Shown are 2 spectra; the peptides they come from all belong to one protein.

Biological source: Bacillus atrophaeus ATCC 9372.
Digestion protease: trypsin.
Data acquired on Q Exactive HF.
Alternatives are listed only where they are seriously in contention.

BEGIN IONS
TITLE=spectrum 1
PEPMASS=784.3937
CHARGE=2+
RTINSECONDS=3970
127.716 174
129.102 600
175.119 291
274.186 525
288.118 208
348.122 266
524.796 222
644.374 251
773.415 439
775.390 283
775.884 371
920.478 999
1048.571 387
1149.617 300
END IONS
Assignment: MTDATKFEQIEVR (confidence 99%)
Peak assignments: 175.119 is y1, 274.186 is y2, 288.118 is int. TDA, 348.122 is b3, 524.796 is y8^2, 644.374 is y5, 773.415 is y6, 775.390 is p-H2O^2, 775.884 is p-NH3^2, 920.478 is y7, 1048.571 is y8, 1149.617 is y9

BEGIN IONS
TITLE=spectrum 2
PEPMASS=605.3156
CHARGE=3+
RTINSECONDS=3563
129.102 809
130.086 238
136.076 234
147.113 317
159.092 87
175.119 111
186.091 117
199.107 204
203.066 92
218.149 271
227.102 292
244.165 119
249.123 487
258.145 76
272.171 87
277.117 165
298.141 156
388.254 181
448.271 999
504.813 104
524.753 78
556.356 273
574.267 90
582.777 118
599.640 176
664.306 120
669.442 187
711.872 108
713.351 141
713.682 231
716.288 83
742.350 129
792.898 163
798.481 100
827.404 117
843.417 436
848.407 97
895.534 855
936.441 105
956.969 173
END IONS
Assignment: KTNFREDC(+57.02)LYVGIAK (confidence 99%)
Peak assignments: 129.102 is y1-H2O, 130.086 is y1-NH3, 136.076 is imm(Y), 147.113 is y1, 218.149 is y2, 244.165 is y5^2, 388.254 is y4, 574.267 is b9-NH3^2, 582.777 is b9^2, 599.640 is p-NH3^3, 664.306 is b10^2, 742.350 is b12^2, 792.898 is y13^2, 843.417 is y14^2

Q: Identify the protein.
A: NAD kinase (ppnK, A0ABM5M019).

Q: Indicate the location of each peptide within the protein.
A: KTNFREDCLYVGIAK (61-75), MTDATKFEQIEVR (93-105).

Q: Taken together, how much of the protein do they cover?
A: 10%, that is 28 of 267 residues.